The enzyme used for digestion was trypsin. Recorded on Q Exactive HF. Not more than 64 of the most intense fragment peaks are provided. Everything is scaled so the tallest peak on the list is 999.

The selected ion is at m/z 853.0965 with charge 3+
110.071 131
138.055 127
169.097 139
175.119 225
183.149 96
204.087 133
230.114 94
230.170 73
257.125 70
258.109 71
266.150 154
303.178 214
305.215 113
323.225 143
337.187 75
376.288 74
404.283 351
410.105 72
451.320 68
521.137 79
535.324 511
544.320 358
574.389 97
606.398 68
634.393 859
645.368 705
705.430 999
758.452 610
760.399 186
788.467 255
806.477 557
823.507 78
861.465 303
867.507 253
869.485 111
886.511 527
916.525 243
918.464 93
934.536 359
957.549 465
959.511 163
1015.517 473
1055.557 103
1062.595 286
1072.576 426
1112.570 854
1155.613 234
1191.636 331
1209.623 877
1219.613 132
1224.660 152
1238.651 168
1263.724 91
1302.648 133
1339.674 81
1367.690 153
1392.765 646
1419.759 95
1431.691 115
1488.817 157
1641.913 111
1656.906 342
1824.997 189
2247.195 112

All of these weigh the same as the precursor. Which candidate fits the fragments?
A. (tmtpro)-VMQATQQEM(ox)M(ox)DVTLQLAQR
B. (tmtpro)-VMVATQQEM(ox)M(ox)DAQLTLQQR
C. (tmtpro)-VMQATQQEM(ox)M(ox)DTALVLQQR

(tmtpro)-VMVATQQEM(ox)M(ox)DAQLTLQQR, candidate B.

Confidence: confident
What each peak is: 175.119 y1; 230.114 internal-TQ; 257.125 internal-QQ; 258.109 internal-QE; 303.178 y2; 305.215 cleaved tag; 376.288 a1; 404.283 b1; 410.105 internal-M(ox)M(ox)D; 535.324 b2; 544.320 y4; 606.398 a3; 634.393 b3; 645.368 y5; 705.430 b4; 758.452 y6; 788.467 b5-H2O; 806.477 b5; 869.485 y7-NH3; 886.511 y7; 916.525 b6-H2O; 934.536 b6; 957.549 y8; 1055.557 y9-NH3; 1062.595 b7; 1072.576 y9; 1155.613 y10-CH4SO; 1191.636 b8; 1219.613 y10; 1302.648 y11-CH4SO; 1431.691 y12-CH4SO